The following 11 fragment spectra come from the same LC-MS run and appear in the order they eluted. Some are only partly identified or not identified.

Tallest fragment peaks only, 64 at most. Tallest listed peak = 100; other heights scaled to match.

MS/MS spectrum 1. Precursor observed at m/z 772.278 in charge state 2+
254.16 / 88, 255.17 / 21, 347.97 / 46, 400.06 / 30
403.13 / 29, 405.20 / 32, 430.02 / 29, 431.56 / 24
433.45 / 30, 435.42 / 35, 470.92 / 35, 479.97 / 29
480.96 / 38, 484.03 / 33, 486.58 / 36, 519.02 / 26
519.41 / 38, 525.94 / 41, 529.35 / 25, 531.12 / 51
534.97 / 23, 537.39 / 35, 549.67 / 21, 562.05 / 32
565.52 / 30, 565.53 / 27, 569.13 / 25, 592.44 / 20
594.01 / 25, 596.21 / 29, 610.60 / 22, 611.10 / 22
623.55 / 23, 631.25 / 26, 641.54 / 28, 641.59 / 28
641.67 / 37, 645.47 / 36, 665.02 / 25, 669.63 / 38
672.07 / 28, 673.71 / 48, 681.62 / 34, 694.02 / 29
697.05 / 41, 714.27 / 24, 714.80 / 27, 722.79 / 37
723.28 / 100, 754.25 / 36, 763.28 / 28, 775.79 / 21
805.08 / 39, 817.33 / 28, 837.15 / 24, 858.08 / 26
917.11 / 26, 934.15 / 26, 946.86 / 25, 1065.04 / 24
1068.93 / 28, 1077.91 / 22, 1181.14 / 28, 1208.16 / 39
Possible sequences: unidentified

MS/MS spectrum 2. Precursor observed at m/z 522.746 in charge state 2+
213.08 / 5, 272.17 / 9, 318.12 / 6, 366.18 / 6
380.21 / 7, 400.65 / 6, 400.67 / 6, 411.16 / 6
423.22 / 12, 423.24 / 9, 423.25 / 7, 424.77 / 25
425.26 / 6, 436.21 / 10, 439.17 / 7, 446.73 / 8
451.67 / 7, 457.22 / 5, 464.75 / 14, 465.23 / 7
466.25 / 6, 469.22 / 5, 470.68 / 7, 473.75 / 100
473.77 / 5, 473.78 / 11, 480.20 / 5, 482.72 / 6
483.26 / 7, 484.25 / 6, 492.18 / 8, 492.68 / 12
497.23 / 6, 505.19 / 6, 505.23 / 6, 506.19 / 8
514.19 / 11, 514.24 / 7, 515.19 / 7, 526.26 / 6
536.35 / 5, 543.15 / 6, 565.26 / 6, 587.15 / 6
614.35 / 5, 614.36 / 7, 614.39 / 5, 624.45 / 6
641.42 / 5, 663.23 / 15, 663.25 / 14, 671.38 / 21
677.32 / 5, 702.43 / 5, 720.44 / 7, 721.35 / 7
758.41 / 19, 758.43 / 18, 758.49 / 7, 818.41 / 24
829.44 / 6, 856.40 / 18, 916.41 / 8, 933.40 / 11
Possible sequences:
1. MGEEYFLR (40%)
Fragment assignments: y6 = 856.40, y7²⁺ = 457.22, b3 = 318.12, precursor-NH3²⁺ = 514.24

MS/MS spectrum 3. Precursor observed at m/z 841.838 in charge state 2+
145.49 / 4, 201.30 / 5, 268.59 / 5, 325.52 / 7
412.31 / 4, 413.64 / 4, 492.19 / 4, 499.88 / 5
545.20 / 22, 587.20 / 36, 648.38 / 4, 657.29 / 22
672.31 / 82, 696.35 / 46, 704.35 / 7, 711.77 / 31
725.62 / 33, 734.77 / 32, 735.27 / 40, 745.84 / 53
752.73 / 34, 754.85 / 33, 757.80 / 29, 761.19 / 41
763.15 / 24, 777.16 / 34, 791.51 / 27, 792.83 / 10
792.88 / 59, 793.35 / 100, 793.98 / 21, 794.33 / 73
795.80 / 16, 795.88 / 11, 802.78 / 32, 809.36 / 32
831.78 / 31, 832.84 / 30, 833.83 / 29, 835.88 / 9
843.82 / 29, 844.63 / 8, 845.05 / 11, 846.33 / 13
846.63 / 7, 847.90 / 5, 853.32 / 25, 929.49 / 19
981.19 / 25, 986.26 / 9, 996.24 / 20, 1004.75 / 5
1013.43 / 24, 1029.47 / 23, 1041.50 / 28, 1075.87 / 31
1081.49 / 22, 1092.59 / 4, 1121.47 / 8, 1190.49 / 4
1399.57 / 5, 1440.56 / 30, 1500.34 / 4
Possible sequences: unassigned

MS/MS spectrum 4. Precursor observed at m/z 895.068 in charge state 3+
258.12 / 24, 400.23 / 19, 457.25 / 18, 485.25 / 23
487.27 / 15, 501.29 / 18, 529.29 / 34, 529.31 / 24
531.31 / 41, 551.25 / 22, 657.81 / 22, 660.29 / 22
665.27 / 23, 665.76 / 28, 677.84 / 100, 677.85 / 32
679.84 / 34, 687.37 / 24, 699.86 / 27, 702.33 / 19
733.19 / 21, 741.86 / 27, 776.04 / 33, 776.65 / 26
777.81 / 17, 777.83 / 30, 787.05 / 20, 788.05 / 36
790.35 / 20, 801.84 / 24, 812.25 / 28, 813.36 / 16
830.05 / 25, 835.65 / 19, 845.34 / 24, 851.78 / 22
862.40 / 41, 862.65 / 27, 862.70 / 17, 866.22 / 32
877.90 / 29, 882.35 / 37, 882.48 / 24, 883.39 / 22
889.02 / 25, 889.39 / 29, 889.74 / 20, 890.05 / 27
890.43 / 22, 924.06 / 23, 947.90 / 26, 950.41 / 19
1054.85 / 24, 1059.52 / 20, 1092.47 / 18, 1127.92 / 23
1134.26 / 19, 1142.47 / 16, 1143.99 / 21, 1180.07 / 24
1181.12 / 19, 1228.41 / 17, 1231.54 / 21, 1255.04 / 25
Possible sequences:
1. S[+79.9663]GT[+79.9663]PPRQGSITSPQANEQSVTPQR (25%)
2. SGT[+79.9663]PPRQGS[+79.9663]ITSPQANEQSVTPQR (10%)
3. S[+79.9663]GTPPRQGS[+79.9663]ITSPQANEQSVTPQR (10%)
4. SGT[+79.9663]PPRQGSITS[+79.9663]PQANEQSVTPQR (10%)
Localization is not certain.
Fragment assignments (top candidate): y3 = 400.23, y4 = 501.29, y6 = 687.37, y12²⁺ = 677.84, b12²⁺ = 665.27, b14²⁺ = 777.83, b21²⁺ = 1142.47, b23²⁺ = 1255.04, y22-H3PO4²⁺ = 1181.12, b12-H3PO4 = 1231.54, precursor-H3PO4³⁺ = 862.40, precursor-NH3³⁺ = 889.39

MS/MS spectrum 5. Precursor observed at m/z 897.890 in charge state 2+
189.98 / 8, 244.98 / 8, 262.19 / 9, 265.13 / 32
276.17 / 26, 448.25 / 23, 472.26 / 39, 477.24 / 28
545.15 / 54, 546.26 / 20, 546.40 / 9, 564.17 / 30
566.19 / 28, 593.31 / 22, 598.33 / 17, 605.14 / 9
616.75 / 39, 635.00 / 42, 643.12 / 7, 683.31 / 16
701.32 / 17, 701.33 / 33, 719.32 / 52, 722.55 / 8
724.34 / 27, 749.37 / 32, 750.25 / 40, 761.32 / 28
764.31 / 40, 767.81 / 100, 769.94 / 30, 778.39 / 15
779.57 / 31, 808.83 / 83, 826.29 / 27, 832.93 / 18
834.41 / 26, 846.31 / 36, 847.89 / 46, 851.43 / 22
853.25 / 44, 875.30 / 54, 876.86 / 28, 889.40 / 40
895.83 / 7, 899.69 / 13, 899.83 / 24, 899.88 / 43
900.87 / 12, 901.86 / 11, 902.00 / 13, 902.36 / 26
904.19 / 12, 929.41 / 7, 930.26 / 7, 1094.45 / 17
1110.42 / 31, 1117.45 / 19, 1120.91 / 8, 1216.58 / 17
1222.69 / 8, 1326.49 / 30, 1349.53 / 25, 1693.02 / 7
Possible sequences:
1. FLDTSHY[+79.9663]STAGSSSVR (90%)
Fragment assignments: y4 = 448.25, y9 = 851.43, y10 = 1094.45, y14²⁺ = 767.81, b4 = 477.24, b6 = 701.32, y9-NH3 = 834.41, b5-H2O = 546.26, b6-H2O = 683.31

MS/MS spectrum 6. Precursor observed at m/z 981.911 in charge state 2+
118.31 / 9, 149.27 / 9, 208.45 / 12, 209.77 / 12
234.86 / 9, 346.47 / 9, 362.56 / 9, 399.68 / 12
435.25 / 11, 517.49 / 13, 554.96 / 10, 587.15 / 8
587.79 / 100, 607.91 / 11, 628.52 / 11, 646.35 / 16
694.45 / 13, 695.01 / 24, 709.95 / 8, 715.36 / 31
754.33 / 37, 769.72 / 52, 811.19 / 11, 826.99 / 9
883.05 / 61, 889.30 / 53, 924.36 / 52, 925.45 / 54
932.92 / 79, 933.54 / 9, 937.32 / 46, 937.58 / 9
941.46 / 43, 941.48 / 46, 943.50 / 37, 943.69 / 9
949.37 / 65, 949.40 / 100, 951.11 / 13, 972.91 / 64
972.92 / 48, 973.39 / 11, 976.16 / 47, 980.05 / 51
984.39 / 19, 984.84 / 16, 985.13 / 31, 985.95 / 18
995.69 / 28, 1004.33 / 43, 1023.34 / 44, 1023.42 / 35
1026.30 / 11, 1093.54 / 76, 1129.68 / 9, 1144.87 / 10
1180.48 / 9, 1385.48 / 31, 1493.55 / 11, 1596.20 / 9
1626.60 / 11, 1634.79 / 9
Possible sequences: unidentified

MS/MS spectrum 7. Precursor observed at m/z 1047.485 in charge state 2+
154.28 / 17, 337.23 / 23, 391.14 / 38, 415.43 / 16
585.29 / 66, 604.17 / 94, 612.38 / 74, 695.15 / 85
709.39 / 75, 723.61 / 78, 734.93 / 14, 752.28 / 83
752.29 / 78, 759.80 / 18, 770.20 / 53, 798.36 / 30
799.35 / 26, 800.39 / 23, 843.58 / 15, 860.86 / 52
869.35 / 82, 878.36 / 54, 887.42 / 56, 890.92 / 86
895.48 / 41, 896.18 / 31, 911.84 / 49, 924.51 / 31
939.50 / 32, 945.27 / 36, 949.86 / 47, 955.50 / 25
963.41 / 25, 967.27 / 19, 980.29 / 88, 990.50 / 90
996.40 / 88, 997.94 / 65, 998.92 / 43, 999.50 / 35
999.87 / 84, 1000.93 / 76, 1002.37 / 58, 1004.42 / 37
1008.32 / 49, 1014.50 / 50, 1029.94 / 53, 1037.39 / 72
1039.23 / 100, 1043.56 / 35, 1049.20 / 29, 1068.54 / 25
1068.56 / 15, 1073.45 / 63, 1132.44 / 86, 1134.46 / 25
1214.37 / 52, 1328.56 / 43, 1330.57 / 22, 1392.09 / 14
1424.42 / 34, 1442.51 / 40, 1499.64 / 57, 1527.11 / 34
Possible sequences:
1. VPASETS[+79.9663]PGPPPMGPPPPSSK (25%)
Fragment assignments: y7 = 709.39, y20²⁺ = 997.94, b6 = 585.29, b7 = 752.29, b13 = 1328.56

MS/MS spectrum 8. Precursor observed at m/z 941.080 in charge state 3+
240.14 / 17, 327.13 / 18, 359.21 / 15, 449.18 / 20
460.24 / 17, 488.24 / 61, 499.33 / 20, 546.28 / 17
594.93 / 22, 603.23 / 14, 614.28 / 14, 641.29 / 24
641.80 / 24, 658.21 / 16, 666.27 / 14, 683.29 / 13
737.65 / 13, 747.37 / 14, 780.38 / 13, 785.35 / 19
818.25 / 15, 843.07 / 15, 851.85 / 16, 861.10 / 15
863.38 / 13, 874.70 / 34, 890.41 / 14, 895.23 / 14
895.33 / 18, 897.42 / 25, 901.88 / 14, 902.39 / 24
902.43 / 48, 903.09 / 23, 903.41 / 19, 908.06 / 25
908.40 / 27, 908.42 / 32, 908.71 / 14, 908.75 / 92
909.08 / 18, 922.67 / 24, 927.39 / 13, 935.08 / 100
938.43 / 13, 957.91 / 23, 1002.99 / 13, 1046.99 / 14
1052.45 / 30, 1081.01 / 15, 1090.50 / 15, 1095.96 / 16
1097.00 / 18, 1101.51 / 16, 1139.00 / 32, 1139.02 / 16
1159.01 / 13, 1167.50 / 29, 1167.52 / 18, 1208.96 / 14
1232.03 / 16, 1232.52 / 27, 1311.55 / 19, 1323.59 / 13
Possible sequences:
1. VTGTEGSSSTLVDY[+79.9663]TSTSSTGGS[+79.9663]PVRK (40%)
2. VTGTEGSSSTLVDYTSTS[+79.9663]STGGS[+79.9663]PVRK (10%)
3. VTGTEGSSSTLVDYTS[+79.9663]TSSTGGS[+79.9663]PVRK (10%)
4. VTGTEGSSSTLVDYTSTSS[+79.9663]TGGS[+79.9663]PVRK (5%)
Localization is not certain.
Fragment assignments (top candidate): y4 = 499.33, y7 = 780.38, y15²⁺ = 851.85, y17²⁺ = 957.91, y21²⁺ = 1139.00, y22²⁺ = 1167.50, y23²⁺ = 1232.03, y26³⁺ = 908.06, b5 = 488.24, b3-H2O = 240.14, b7-H2O = 614.28, a5 = 460.24, precursor-H3PO4³⁺ = 908.42, precursor-H2O³⁺ = 935.08, precursor-H3PO4³⁺ M+1 = 908.75, y23²⁺ M+1 = 1232.52

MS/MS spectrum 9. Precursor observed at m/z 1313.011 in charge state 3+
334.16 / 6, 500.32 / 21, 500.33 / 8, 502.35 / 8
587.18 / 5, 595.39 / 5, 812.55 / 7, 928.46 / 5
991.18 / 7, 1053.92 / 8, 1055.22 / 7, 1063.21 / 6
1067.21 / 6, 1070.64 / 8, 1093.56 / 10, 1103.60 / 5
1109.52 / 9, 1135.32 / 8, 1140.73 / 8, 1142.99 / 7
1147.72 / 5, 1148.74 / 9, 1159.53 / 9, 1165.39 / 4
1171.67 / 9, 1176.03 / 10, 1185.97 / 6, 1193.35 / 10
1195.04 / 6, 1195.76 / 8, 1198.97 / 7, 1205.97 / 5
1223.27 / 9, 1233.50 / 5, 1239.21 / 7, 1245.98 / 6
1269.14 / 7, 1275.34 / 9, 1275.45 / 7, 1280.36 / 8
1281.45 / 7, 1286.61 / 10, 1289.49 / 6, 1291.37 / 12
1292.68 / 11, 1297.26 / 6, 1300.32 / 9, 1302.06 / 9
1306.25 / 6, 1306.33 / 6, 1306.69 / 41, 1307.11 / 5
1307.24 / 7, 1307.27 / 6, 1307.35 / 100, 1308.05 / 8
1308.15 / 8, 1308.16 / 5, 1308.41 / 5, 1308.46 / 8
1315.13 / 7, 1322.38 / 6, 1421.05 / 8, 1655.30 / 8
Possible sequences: no reliable match

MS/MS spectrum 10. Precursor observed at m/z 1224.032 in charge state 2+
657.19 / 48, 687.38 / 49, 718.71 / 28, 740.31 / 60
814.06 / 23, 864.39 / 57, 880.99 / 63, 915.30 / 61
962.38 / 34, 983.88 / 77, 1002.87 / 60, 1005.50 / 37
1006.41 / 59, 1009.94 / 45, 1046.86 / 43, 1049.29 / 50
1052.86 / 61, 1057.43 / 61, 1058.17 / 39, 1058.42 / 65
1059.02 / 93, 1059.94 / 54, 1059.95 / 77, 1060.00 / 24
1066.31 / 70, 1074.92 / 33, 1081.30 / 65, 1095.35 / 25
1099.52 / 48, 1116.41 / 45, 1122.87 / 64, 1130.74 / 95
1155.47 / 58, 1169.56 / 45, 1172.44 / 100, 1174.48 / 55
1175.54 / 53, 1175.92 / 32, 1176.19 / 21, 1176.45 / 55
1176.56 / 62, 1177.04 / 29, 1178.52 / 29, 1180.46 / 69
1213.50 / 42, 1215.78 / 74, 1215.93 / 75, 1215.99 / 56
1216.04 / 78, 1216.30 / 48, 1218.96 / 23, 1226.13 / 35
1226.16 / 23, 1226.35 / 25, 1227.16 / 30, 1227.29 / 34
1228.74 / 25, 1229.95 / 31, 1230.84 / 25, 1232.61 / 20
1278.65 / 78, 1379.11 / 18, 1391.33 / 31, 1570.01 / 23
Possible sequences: no reliable match

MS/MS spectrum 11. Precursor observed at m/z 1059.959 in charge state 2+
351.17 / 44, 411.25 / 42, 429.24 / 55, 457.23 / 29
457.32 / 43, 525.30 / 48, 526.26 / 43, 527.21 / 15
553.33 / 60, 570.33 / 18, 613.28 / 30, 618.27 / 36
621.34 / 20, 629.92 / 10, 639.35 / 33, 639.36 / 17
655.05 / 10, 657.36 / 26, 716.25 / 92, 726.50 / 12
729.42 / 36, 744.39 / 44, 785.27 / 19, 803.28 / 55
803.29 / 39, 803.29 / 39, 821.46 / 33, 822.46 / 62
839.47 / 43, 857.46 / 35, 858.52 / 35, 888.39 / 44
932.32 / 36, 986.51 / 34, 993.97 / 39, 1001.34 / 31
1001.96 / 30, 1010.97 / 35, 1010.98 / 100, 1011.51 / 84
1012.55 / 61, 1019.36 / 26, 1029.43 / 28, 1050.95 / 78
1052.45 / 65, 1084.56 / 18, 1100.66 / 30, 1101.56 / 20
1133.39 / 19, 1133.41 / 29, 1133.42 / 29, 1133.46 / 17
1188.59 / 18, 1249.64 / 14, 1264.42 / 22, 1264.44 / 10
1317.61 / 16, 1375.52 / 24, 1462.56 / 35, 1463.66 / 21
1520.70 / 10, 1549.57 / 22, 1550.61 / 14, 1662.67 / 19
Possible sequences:
1. ASQGLLSSIENSESDSS[+79.9663]EAK (70%)
2. ASQGLLSSIENSESDS[+79.9663]SEAK (30%)
Localization is not certain.
Fragment assignments (top candidate): y6 = 716.25, y7 = 803.29, y8 = 932.32, y9 = 1019.36, y10 = 1133.41, y12 = 1375.52, y13 = 1462.56, y14 = 1549.57, y15 = 1662.67, y16²⁺ = 888.39, b5 = 457.23, b6 = 570.33, b7 = 657.36, b8 = 744.39, b9 = 857.46, b10 = 986.51, y6-H3PO4 = 618.27, y7-H2O = 785.27, y9-H2O = 1001.34, b7-H2O = 639.35, b9-H2O = 839.47, precursor-H3PO4²⁺ = 1010.97, precursor-H2O²⁺ = 1050.95

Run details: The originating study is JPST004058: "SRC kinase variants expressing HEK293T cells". The sample derives from Homo sapiens. The sample: strain: HEK293T; material: cell lysate; extract: TiO2 phosphopeptide enrichment. enzyme=trypsin.